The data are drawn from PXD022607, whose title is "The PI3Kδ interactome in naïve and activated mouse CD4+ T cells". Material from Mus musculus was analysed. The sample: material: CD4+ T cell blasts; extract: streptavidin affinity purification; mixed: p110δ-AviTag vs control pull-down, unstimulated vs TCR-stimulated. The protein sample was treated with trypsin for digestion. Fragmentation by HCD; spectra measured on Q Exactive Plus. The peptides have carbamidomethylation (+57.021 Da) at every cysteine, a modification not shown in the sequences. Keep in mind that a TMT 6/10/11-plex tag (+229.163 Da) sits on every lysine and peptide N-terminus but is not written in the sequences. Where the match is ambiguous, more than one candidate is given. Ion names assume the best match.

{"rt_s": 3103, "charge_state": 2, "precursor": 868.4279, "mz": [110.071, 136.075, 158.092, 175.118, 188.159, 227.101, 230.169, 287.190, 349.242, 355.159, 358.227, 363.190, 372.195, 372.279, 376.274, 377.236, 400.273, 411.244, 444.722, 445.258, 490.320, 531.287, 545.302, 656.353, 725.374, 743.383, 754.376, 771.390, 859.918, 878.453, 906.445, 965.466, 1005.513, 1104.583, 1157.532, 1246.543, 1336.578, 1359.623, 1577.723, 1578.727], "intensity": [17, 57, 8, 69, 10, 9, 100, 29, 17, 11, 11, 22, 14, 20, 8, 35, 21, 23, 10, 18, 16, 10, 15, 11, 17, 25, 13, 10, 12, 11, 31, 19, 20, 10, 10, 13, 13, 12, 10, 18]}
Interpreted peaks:
* 175.118 = y1
* 545.302 = y4
* 771.390 = y6
* 1246.543 = y10
* 1359.623 = y11
* 377.236 = b1
* 490.320 = b2
* 965.466 = b6
* 158.092 = y1-NH3
* 754.376 = y6-NH3
* 349.242 = a1
* 859.918 = prec-NH3²⁺
* 355.159 = int PEQ
* 230.169 = cleaved tag
Candidate: FLSNCNPEQLER - 90%
Modifications: only the fixed ones | Elemental formula: C71[13C]4H119N20[15N]O24S | Mass error: -8.6 ppm | Bonds covered: 5 of 11 | From protein: Small ribosomal subunit protein mS29 (Dap3, Q9ER88) | Residues: 375-386 | Measured neutral mass: 1734.841 Da | Stretches of unproven order: S3-N6, P7-E8, Q9-E11